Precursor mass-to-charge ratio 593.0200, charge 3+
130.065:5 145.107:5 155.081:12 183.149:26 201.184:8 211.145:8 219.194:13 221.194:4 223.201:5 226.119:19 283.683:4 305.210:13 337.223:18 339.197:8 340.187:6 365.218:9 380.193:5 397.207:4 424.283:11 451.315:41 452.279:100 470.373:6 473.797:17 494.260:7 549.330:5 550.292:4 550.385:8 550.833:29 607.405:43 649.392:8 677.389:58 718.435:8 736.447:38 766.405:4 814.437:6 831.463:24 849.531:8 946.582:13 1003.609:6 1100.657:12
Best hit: [iTRAQ8plex]-FPQPGPIEGVK[iTRAQ8plex]
Chance of being right: 99%
Formula: C69[13C]14H133N19[15N]2O21
Calculated mass: 1776.0395 Da
Matched intensity: 86%
Bonds covered: 10 of 10
Protein match: ABC transporter domain-containing protein (PHATRDRAFT_27838, B7G0T6)
Peak annotations: 451.315 is y1; 550.385 is y2; 607.405 is y3; 736.447 is y4; 849.531 is y5; 946.582 is y6; 473.797 is y6 2+; 1003.609 is y7; 1100.657 is y8; 550.833 is y8 2+; 452.279 is b1; 549.330 is b2; 677.389 is b3; 831.463 is b5; 718.435 is y4-H2O; 814.437 is b5-NH3; 424.283 is a1; 649.392 is a3; 155.081 is int(PG); 183.149 is int(PI-CO); 211.145 is int(PI); 226.119 is int(PQ); 340.187 is int(PIE); 365.218 is int(PGPI); 380.193 is int(PQPG); 397.207 is int(GPIE); 494.260 is int(PGPIE); 305.210 is tag ion

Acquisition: Organism of origin: Phaeodactylum tricornutum. Sample details: material: cells. Enzymatic digestion was performed using trypsin. The measurements were made on LTQ Orbitrap Velos.